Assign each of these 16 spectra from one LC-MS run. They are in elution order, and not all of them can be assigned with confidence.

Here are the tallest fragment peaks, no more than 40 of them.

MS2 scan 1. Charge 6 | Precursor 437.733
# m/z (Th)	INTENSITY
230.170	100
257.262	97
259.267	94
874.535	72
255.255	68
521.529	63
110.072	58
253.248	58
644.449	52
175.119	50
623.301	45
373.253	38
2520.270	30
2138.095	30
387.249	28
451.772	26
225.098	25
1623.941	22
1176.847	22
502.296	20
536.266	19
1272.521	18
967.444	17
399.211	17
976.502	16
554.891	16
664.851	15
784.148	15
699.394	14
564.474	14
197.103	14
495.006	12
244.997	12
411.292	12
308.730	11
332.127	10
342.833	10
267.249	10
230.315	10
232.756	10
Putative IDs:
#1 [TMT6plex]-GK[TMT6plex]EEEEK[TMT6plex]EQSHSHSHR - 0.90
Fragment ions:
m/z 110.072: imm H
m/z 175.119: y1
m/z 230.170: intact tag
m/z 387.249: b3(2+)
m/z 399.211: y3
m/z 451.772: b4(2+)
m/z 536.266: y4
m/z 623.301: y5
m/z 644.449: b2

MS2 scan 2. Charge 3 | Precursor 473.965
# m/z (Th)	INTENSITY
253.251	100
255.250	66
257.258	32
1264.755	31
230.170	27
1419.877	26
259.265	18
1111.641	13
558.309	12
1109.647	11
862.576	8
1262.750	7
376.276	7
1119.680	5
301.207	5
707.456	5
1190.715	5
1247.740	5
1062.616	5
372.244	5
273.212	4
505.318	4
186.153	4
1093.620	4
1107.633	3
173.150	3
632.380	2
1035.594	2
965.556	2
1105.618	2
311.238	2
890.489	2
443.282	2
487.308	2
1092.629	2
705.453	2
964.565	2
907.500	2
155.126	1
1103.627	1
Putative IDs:
#1 [TMT6plex]-AAADK[TMT6plex]EK[TMT6plex] - 0.90
Fragment ions:
m/z 230.170: intact tag
m/z 273.212: a1
m/z 301.207: b1
m/z 372.244: b2
m/z 376.276: y1
m/z 443.282: b3
m/z 487.308: y2-18
m/z 505.318: y2
m/z 558.309: b4
m/z 862.576: y3
m/z 1119.680: y6
m/z 1419.877: p

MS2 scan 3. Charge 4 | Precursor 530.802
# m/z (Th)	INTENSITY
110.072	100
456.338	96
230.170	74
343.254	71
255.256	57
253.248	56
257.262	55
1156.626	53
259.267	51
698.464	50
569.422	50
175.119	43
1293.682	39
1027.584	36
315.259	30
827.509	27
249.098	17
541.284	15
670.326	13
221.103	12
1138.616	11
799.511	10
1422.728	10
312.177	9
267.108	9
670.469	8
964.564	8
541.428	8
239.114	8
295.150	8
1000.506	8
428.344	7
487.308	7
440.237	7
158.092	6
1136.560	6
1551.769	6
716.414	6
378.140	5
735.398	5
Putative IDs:
#1 [TMT6plex]-ILLEEHEK[TMT6plex]ETQHR - 0.99
Fragment ions:
m/z 110.072: imm H
m/z 158.092: y1-17
m/z 175.119: y1
m/z 230.170: intact tag
m/z 239.114: int. EH-28
m/z 249.098: int. EH-18
m/z 267.108: int. EH
m/z 295.150: y2-17
m/z 312.177: y2
m/z 315.259: a1
m/z 343.254: b1
m/z 428.344: a2
m/z 440.237: y3
m/z 456.338: b2
m/z 487.308: int. EK[TMT6plex]
m/z 541.284: y4
m/z 541.428: a3
m/z 569.422: b3
m/z 670.326: y5
m/z 670.469: a4
m/z 698.464: b4
m/z 716.414: int. K[TMT6plex]ETQ
m/z 799.511: a5
m/z 827.509: b5
m/z 964.564: b6
m/z 1027.584: y6
m/z 1138.616: y7-18
m/z 1156.626: y7
m/z 1293.682: y8
m/z 1422.728: y9
m/z 1551.769: y10

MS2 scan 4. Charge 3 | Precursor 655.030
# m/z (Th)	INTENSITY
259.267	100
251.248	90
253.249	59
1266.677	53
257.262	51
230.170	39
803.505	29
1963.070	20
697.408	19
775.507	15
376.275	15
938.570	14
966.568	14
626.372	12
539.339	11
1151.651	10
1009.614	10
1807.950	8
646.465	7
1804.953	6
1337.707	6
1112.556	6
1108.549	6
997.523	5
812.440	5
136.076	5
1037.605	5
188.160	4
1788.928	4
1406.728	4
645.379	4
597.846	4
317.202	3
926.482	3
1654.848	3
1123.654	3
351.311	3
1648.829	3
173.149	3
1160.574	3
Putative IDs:
#1 [TMT6plex]-SK[TMT6plex]EYANDASYK[TMT6plex] - 0.99
Fragment ions:
m/z 136.076: imm Y
m/z 230.170: intact tag
m/z 317.202: b1
m/z 376.275: y1
m/z 539.339: y2
m/z 626.372: y3
m/z 646.465: a2
m/z 697.408: y4
m/z 775.507: a3
m/z 803.505: b3
m/z 812.440: y5
m/z 926.482: y6
m/z 938.570: a4
m/z 966.568: b4
m/z 997.523: y7
m/z 1009.614: a5
m/z 1037.605: b5
m/z 1123.654: a6
m/z 1151.651: b6
m/z 1160.574: y8
m/z 1266.677: b7
m/z 1337.707: b8
m/z 1406.728: b9-18
m/z 1963.070: p

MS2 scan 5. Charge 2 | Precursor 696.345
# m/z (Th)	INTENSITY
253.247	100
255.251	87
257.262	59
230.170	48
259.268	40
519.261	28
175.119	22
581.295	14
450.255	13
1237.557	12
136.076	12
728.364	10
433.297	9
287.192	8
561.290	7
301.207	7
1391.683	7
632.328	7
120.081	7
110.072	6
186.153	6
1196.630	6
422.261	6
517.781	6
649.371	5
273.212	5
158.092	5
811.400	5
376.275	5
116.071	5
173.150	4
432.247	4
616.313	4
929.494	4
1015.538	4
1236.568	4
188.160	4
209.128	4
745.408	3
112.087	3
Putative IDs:
#1 [TMT6plex]-GYMFTTSAER - 0.99
Fragment ions:
m/z 112.087: imm R-17
m/z 120.081: imm F
m/z 136.076: imm Y
m/z 158.092: y1-17
m/z 175.119: y1
m/z 230.170: intact tag
m/z 287.192: b1
m/z 422.261: a2
m/z 432.247: b2-18
m/z 450.255: b2
m/z 581.295: b3
m/z 728.364: b4
m/z 811.400: y7
m/z 1391.683: p

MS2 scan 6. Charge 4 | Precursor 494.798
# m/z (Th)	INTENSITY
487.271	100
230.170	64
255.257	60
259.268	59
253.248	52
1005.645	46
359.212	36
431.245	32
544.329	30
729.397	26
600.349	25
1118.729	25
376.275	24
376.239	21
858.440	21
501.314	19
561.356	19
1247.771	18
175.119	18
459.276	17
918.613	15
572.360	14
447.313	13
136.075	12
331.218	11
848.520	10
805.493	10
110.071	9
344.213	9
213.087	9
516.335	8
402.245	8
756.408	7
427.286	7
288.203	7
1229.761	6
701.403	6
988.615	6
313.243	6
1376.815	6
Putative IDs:
#1 [TMT6plex]-EQIEELSK[TMT6plex]NAK[TMT6plex] - 0.99
Fragment ions:
m/z 230.170: intact tag
m/z 331.218: a1
m/z 359.212: b1
m/z 376.275: y1
m/z 447.313: y2
m/z 459.276: a2
m/z 487.271: b2
m/z 544.329: y3-17
m/z 561.356: y3
m/z 572.360: a3
m/z 600.349: b3
m/z 701.403: a4
m/z 729.397: b4
m/z 858.440: b5
m/z 918.613: y4
m/z 988.615: y5-17
m/z 1005.645: y5
m/z 1118.729: y6
m/z 1229.761: y7-18
m/z 1247.771: y7
m/z 1376.815: y8

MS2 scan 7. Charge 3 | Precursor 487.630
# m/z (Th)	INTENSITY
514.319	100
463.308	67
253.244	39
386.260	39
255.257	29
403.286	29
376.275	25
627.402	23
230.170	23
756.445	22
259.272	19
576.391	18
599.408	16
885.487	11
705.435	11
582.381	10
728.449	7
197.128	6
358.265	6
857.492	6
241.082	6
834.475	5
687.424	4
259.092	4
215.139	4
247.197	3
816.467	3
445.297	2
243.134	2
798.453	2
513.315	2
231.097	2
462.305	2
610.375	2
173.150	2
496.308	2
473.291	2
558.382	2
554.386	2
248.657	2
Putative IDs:
#1 [TMT6plex]-RQLEELSK[TMT6plex] - 0.90
Fragment ions:
m/z 230.170: intact tag
m/z 358.265: y1-18
m/z 376.275: y1
m/z 445.297: y2-18
m/z 463.308: y2
m/z 558.382: y3-18
m/z 576.391: y3
m/z 687.424: y4-18
m/z 705.435: y4
m/z 816.467: y5-18
m/z 834.475: y5

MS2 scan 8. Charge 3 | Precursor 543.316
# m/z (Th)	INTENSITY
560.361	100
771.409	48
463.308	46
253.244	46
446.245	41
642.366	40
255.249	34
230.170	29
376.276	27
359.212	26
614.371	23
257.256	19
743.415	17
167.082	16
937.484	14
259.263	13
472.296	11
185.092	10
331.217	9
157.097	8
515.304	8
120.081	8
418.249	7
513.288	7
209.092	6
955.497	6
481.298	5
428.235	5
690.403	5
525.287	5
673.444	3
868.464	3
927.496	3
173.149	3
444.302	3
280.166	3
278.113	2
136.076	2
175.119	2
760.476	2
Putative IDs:
#1 [TMT6plex]-ESPVEPSLPSK[TMT6plex] - 0.99
Fragment ions:
m/z 157.097: int. SP-28
m/z 167.082: int. SP-18
m/z 185.092: int. SP
m/z 230.170: intact tag
m/z 331.217: a1
m/z 359.212: b1
m/z 376.276: y1
m/z 418.249: a2
m/z 428.235: b2-18
m/z 446.245: b2
m/z 463.308: y2
m/z 515.304: a3
m/z 525.287: b3-18
m/z 560.361: y3
m/z 614.371: a4
m/z 642.366: b4
m/z 673.444: y4
m/z 743.415: a5
m/z 760.476: y5
m/z 771.409: b5
m/z 868.464: b6
m/z 927.496: a7
m/z 937.484: b7-18
m/z 955.497: b7

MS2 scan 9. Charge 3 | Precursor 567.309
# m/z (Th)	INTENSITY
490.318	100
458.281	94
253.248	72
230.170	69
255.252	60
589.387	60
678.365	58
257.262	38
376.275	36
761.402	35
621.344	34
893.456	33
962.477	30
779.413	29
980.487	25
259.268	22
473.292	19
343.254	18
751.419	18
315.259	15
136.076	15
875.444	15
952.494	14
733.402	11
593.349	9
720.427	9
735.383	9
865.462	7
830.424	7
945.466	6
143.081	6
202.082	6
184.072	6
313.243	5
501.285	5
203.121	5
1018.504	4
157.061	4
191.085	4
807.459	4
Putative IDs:
#1 [TMT6plex]-IDYGTNSMVNK[TMT6plex] - 0.99
Fragment ions:
m/z 136.076: imm Y
m/z 184.072: int. NS-18
m/z 202.082: int. NS
m/z 230.170: intact tag
m/z 315.259: a1
m/z 343.254: b1
m/z 376.275: y1
m/z 458.281: b2
m/z 473.292: y2-17
m/z 490.318: y2
m/z 589.387: y3
m/z 593.349: a3
m/z 621.344: b3
m/z 678.365: b4
m/z 720.427: y4
m/z 751.419: a5
m/z 761.402: b5-18
m/z 779.413: b5
m/z 807.459: y5
m/z 865.462: a6
m/z 875.444: b6-18
m/z 893.456: b6
m/z 952.494: a7
m/z 962.477: b7-18
m/z 980.487: b7

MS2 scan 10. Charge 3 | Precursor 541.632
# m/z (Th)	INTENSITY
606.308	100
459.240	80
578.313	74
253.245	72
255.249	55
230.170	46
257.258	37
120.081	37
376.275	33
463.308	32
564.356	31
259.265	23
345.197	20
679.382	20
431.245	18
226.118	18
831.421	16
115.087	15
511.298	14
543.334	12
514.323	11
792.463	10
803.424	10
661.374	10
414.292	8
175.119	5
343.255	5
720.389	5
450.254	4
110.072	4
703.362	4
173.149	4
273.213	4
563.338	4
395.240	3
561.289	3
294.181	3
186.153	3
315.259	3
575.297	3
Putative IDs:
#1 [TMT6plex]-DNFPQLDTSK[TMT6plex] - 0.99
Fragment ions:
m/z 120.081: imm F
m/z 226.118: int. PQ
m/z 230.170: intact tag
m/z 345.197: b1
m/z 376.275: y1
m/z 431.245: a2
m/z 459.240: b2
m/z 463.308: y2
m/z 564.356: y3
m/z 578.313: a3
m/z 606.308: b3
m/z 661.374: y4-18
m/z 679.382: y4
m/z 703.362: b4
m/z 792.463: y5
m/z 803.424: a5
m/z 831.421: b5

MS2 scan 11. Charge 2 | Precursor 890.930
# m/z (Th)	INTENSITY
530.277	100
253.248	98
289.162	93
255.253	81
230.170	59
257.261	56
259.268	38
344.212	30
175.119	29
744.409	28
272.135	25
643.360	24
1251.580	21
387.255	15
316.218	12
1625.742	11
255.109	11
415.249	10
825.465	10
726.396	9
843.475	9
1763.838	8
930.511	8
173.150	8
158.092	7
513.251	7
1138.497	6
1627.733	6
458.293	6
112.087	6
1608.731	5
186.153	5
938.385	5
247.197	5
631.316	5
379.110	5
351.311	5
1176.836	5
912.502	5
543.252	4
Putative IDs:
#1 [+229.1629]-NADITVSC[+45.9877]AAVGDNR - 0.90
Fragment ions:
m/z 112.087: imm R-17
m/z 158.092: y1-17
m/z 175.119: y1
m/z 230.170: intact tag
m/z 272.135: y2-17
m/z 289.162: y2
m/z 316.218: a1
m/z 344.212: b1
m/z 379.110: int. SC[+45.9877]AA
m/z 387.255: a2
m/z 415.249: b2
m/z 513.251: b3-17
m/z 530.277: b3
m/z 543.252: y5-17
m/z 631.316: y6
m/z 643.360: b4
m/z 726.396: b5-18
m/z 744.409: b5
m/z 825.465: b6-18
m/z 843.475: b6
m/z 912.502: b7-18
m/z 930.511: b7
m/z 938.385: y9
m/z 1138.497: y11
m/z 1251.580: y12

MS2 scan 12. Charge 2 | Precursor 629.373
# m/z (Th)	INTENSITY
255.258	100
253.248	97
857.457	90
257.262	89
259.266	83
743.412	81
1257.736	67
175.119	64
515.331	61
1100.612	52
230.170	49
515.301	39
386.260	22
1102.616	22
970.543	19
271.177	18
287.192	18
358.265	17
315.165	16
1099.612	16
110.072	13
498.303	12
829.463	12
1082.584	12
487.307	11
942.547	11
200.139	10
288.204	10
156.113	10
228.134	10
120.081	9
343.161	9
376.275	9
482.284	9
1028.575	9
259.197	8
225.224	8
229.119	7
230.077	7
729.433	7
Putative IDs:
#1 [TMT6plex]-GVELDNIIR - 0.98
Fragment ions:
m/z 175.119: y1
m/z 230.170: intact tag
m/z 259.197: a1
m/z 271.177: y2-17
m/z 287.192: b1
m/z 288.204: y2
m/z 343.161: int. LDN
m/z 358.265: a2
m/z 386.260: b2
m/z 487.307: a3
m/z 498.303: y4-17
m/z 515.301: b3
m/z 515.331: y4
m/z 743.412: b5
m/z 829.463: a6
m/z 857.457: b6
m/z 942.547: a7
m/z 970.543: b7
m/z 1257.736: p

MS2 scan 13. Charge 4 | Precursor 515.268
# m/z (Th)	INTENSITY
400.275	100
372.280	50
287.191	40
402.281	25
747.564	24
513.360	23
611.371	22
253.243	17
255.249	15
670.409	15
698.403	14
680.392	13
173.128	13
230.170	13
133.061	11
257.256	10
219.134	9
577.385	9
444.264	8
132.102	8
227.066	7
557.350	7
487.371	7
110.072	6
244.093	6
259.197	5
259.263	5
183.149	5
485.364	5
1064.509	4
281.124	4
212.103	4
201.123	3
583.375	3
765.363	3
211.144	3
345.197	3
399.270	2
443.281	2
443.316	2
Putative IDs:
#1 [TMT6plex]-DYQEIADHAAAALEGVR - 0.60
Fragment ions:
m/z 110.072: imm H
m/z 230.170: intact tag
m/z 345.197: b1
m/z 765.363: b4
m/z 1064.509: b7

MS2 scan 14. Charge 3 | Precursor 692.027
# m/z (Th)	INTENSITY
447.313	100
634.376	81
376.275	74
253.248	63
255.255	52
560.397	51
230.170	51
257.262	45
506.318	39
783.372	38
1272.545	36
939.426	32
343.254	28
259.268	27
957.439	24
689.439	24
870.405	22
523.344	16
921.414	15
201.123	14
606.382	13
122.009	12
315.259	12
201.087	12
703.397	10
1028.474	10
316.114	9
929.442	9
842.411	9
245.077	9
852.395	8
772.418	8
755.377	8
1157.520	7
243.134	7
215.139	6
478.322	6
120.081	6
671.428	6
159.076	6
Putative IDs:
#1 [+229.1629]-LYQC[+45.9877]SSAEDLELAK[+229.1629] - 0.90
Fragment ions:
m/z 159.076: int. SA
m/z 201.087: int. AE
m/z 215.139: int. LE-28
m/z 230.170: intact tag
m/z 243.134: int. LE
m/z 245.077: int. ED
m/z 315.259: a1
m/z 316.114: int. AED
m/z 343.254: b1
m/z 376.275: y1
m/z 447.313: y2
m/z 478.322: a2
m/z 506.318: b2
m/z 560.397: y3
m/z 606.382: a3
m/z 634.376: b3
m/z 671.428: y4-18
m/z 689.439: y4
m/z 755.377: a4
m/z 783.372: b4
m/z 842.411: a5
m/z 852.395: b5-18
m/z 870.405: b5
m/z 929.442: a6
m/z 939.426: b6-18
m/z 957.439: b6
m/z 1028.474: b7
m/z 1157.520: b8
m/z 1272.545: b9

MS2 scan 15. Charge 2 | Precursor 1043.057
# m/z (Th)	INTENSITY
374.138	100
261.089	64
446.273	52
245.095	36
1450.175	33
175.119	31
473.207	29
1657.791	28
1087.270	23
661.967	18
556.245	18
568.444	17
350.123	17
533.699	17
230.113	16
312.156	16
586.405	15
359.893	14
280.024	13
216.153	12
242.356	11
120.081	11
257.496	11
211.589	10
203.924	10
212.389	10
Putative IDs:
#1 [Acetyl]-AMEVTQILLNAQAVDASLR - 0.90
Fragment ions:
m/z 175.119: y1
m/z 230.113: int. TQ
m/z 245.095: b2
m/z 261.089: int. ME
m/z 374.138: b3
m/z 446.273: y4
m/z 473.207: b4
m/z 556.245: b5-18

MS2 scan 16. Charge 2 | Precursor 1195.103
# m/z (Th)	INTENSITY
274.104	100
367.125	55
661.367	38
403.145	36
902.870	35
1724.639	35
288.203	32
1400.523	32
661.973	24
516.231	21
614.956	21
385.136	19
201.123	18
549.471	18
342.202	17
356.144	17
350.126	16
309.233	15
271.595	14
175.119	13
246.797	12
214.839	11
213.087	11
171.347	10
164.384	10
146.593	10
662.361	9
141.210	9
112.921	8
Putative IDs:
#1 [Acetyl]-STGDLLDIQPEELQFPFELR - 0.90
Fragment ions:
m/z 175.119: y1
m/z 213.087: b2-18
m/z 274.104: int. TGD
m/z 288.203: y2
m/z 342.202: int. DLL
m/z 356.144: int. PEE
m/z 385.136: b4-18
m/z 403.145: b4
m/z 516.231: b5
m/z 661.367: y5

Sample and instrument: The sample derives from Lathyrus oleraceus subsp. oleraceus. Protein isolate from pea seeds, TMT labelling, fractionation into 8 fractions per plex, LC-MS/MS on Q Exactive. Recorded for this sample: material: seed protein isolate. The enzyme used for digestion was trypsin. These spectra were measured on Q Exactive.